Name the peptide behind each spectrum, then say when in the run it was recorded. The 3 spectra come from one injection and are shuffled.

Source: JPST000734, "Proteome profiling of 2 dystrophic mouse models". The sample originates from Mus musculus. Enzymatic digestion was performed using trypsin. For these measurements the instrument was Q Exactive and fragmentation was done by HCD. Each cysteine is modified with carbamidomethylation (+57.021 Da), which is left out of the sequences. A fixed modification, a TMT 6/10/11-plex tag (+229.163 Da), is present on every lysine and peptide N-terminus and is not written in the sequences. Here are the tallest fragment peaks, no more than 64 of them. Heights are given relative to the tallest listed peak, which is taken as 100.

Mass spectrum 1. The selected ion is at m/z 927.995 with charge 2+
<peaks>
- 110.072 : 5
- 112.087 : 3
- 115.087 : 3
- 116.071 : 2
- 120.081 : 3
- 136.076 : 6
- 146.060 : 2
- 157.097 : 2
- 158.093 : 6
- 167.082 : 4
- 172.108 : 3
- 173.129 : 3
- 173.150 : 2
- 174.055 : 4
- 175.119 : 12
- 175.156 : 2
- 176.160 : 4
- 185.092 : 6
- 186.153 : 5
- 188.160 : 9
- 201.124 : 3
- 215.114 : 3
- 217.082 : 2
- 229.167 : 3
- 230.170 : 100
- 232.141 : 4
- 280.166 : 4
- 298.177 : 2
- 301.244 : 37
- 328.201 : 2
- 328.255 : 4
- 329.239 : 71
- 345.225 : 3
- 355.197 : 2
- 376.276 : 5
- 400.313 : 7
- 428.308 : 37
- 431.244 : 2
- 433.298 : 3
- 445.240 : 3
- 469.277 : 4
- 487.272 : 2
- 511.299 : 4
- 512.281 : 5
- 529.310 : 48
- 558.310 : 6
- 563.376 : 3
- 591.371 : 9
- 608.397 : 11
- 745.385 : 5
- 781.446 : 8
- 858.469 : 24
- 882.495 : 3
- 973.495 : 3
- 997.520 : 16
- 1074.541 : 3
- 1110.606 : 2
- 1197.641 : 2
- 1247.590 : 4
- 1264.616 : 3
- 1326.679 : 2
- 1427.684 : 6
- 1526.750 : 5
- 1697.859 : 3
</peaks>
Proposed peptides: {"VVYW(kyn)TDISEPSIGR": 0.90}
Interpreted peaks: 112.09 imm. R-17, 136.08 imm. Y, 157.10 PS-28 internal, 158.09 y1-17, 167.08 PS-18 internal, 173.13 IS-28 internal, 175.12 y1, 185.09 PS internal, 201.12 IS internal, 215.11 y2-17, 217.08 TD internal, 230.17 tag ion, 232.14 y2, 280.17 PSI-18 internal, 298.18 PSI internal, 301.24 a1, 328.20 y3-17, 329.24 b1, 345.23 y3, 355.20 PSIG internal, 400.31 a2, 428.31 b2, 511.30 y5-18, 512.28 y5-17, 529.31 y5, 563.38 a3, 591.37 b3, 745.39 y7, 781.45 b4, 858.47 y8, 882.50 b5, 973.50 y9, 997.52 b6, 1074.54 y10, 1110.61 b7, 1197.64 b8, 1247.59 y11-17, 1264.62 y11, 1326.68 b9, 1427.68 y12, 1526.75 y13
Recorded at 52.5 min

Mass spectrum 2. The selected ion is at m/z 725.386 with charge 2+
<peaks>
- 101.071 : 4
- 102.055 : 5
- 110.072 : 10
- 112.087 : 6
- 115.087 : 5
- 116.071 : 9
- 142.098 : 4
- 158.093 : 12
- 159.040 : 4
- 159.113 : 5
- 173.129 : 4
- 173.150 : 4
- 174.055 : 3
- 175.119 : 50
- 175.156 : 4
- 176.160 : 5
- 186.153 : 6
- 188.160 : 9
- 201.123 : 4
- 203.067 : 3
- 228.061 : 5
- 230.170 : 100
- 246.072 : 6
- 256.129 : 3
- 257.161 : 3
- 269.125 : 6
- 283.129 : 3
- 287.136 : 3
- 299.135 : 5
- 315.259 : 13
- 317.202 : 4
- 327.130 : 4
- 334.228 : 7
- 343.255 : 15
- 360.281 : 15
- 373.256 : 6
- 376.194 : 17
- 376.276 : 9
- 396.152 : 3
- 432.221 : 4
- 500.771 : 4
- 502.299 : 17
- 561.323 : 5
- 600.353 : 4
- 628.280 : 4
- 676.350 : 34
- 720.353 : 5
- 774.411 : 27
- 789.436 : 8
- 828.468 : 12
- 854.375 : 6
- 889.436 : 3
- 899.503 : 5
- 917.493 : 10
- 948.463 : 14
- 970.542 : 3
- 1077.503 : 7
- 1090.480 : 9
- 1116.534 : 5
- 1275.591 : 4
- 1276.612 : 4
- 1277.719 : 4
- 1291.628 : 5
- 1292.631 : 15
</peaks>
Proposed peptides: {"IW(diox)DLQTGAER": 0.90}
Interpreted peaks: 101.07 imm. Q, 102.06 imm. E, 112.09 imm. R-17, 158.09 y1-17, 175.12 y1, 230.17 tag ion, 287.14 y2-17, 315.26 a1, 343.26 b1, 432.22 y4, 561.32 b2, 676.35 b3, 774.41 y7, 789.44 b4, 889.44 y8, 917.49 b5, 1090.48 y9-17
Recorded at 42.8 min

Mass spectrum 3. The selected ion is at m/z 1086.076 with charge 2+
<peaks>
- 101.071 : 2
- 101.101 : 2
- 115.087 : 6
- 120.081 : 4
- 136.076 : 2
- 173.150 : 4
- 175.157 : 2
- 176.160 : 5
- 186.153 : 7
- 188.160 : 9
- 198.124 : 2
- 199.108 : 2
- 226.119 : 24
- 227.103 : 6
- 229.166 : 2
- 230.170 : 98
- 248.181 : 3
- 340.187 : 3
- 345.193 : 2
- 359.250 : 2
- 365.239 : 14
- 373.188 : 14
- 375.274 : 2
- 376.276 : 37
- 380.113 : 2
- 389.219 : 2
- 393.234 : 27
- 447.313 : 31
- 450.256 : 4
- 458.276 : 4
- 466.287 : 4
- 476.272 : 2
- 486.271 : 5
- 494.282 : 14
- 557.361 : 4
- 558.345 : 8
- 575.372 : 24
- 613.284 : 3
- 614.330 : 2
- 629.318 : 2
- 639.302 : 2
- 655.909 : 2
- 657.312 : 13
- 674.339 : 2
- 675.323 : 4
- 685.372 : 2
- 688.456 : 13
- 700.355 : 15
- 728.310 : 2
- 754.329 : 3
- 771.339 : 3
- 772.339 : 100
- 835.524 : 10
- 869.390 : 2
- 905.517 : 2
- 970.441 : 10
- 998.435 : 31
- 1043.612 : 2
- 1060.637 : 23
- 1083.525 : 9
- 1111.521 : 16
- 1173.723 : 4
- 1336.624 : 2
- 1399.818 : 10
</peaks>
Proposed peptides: {"YTM(diox)DPELPQFIQAK": 0.90}
Interpreted peaks: 101.07 imm. Q, 120.08 imm. F, 136.08 imm. Y, 198.12 PQ-28 internal, 199.11 PE-28 internal, 226.12 PQ internal, 227.10 PE internal, 230.17 tag ion, 340.19 PEL internal, 359.25 y1-17, 365.24 a1, 373.19 PQF internal, 376.28 y1, 380.11 TM(diox)D internal, 389.22 QFI internal, 393.23 b1, 447.31 y2, 466.29 a2, 476.27 b2-18, 486.27 LPQF internal, 494.28 b2, 557.36 y3-18, 558.35 y3-17, 575.37 y3, 614.33 PQFIQ internal, 629.32 a3, 639.30 b3-18, 657.31 b3, 685.37 PQFIQA internal, 688.46 y4, 754.33 b4-18, 772.34 b4, 835.52 y5, 869.39 b5, 970.44 a6, 998.44 b6, 1043.61 y7-17, 1060.64 y7, 1083.53 a7, 1111.52 b7, 1173.72 y8, 1336.62 b9, 1399.82 y10
Recorded at 52.7 min